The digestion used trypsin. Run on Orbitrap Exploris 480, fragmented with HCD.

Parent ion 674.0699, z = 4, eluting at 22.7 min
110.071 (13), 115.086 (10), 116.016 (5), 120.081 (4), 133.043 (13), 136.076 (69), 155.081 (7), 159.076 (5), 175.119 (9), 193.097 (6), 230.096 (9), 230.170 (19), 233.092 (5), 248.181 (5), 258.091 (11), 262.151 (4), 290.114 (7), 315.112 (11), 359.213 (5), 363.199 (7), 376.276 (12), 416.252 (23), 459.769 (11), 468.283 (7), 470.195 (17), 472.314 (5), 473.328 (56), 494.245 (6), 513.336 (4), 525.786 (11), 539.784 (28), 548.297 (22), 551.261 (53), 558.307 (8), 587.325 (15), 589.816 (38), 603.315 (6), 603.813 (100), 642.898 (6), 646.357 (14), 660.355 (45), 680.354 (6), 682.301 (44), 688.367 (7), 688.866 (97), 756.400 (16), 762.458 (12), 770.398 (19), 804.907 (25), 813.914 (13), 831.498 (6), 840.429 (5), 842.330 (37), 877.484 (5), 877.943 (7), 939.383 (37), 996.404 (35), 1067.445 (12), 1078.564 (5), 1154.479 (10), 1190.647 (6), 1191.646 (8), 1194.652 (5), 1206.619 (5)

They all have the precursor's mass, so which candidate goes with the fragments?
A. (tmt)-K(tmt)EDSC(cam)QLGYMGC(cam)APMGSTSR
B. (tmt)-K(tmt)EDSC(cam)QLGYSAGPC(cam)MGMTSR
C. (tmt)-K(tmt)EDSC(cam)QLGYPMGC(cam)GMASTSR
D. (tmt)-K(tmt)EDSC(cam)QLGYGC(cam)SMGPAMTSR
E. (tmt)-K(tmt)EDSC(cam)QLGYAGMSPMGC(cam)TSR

Result: B, (tmt)-K(tmt)EDSC(cam)QLGYSAGPC(cam)MGMTSR.

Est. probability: 99%
Explained peaks:
- b_6 2+, 603.813
- b_8 2+, 688.866
- immonium Y, 136.076
- y_5, 551.261
- b_7 2+, 660.355
- y_6, 682.301
- y_7, 842.330
- y_8, 939.383
- y_9, 996.404
- b_5 2+, 539.784
- b_10-H2O 2+, 804.907
- b_3 2+, 416.252
- cleaved tag, 230.170
- b_9 2+, 770.398
- y_8 2+, 470.195
- b_10 2+, 813.914
- immonium C(cam), 133.043
- y_10, 1067.445
- internal GPC(cam), 315.112
- internal PC(cam), 258.091
- b_4 2+, 459.769
- y_11, 1154.479
- y_1, 175.119
- internal PC(cam)-CO, 230.096
- b_12 2+, 877.943
- internal GP, 155.081
- y_3, 363.199
- b_8-NH3 2+, 680.354
- b_3, 831.498
- b_11-H2O 2+, 840.429
- b_6, 1206.619
- internal SA, 159.076
- b_5, 1078.564
- y_2, 262.151